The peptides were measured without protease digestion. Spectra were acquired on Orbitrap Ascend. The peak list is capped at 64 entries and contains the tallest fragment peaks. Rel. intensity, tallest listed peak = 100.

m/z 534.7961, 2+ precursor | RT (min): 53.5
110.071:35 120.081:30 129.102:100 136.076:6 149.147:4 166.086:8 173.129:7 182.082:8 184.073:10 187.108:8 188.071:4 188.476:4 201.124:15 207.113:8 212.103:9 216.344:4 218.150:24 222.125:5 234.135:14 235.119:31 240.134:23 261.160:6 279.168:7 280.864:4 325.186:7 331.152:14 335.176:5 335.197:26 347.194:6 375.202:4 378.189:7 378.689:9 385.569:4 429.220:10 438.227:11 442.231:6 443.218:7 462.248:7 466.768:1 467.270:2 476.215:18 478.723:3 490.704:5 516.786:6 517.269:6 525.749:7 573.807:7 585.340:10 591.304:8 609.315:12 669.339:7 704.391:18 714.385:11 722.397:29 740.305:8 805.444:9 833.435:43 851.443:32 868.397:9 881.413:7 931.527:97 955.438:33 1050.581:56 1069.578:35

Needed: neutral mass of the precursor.
Neutral mass: 1067.578 Da; formula: (m/z − 1.00728) × 2.

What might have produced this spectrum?
HPNLFIEKA (99%)

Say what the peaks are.
218.150 y2, 347.194 y3, 931.527 y8, 235.119 b2, 462.248 b4, 609.315 b5, 722.397 b6, 851.443 b7, 201.124 y2-NH3, 331.152 b3-H2O, 591.304 b5-H2O, 704.391 b6-H2O, 833.435 b7-H2O, 212.103 int. PN, 261.160 int. LF, 325.186 int. PNL, 375.202 int. NLF, 585.340 int. PNLFI, 714.385 int. PNLFIE, 110.071 Imm-H, 120.081 Imm-F

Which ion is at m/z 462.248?
m/z: 462.248 | Ion: b4 | Description: the first 4 residues (HPNL), charge 1+

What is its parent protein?
Serine/Arginine-related protein 53 (RSRC1, Q96IZ7), residues 302 to 310.

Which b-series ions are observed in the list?
b2, b4, b5, b6 and b7.

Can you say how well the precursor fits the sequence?
Theory gives m/z 534.7955; the error is then +1.2 ppm.